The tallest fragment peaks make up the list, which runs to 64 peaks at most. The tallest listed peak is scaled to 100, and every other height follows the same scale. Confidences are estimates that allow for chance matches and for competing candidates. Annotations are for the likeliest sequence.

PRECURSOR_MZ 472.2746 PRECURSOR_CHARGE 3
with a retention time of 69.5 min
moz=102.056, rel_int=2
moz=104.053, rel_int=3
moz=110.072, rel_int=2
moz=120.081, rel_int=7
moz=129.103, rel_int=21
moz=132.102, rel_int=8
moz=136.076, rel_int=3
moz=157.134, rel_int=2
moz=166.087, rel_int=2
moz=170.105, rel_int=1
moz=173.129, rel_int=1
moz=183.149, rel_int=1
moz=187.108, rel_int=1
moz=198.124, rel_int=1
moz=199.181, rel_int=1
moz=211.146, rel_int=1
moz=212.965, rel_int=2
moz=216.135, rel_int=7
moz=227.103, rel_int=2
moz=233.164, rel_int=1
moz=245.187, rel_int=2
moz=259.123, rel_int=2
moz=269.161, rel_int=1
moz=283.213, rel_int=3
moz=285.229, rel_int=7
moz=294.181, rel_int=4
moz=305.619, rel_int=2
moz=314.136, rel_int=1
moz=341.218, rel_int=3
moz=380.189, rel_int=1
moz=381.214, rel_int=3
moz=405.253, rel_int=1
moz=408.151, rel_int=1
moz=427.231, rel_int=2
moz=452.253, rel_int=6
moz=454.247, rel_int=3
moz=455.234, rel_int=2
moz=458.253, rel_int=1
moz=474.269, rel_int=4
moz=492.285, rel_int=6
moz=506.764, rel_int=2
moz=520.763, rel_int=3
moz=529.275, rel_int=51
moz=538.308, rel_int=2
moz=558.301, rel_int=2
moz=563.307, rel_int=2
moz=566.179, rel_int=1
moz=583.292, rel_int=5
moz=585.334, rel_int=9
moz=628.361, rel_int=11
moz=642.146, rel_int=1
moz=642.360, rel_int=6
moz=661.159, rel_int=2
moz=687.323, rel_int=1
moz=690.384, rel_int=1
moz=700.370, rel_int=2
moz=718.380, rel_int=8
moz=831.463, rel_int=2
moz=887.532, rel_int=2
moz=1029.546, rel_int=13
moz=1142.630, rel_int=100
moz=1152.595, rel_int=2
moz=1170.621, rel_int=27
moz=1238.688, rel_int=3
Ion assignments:
  132.102 y1
  245.187 y2
  585.334 b5
  700.370 b6
  529.275 b9++
  1170.621 b10
  642.360 b11++
  520.763 b9-NH3++
  1142.630 a10
  341.218 int NIL
Possible peptides:
  RLLSDDRSNILI [90%]
Calculated mass: 1413.7940 Da | Precursor mass error: +5.6 ppm | Intensity explained: 55% | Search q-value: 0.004 | Species: Homo sapiens | Neutral mass: 1413.802 Da | Stretches of unproven order: R1-D5, R7-N9

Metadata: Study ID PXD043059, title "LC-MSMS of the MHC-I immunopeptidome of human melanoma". Sample source (organism): Homo sapiens. Conditions of this sample: extract: MHC class I immunoprecipitated peptides. Digestion enzyme: none used. The peptides were measured on orbitrap.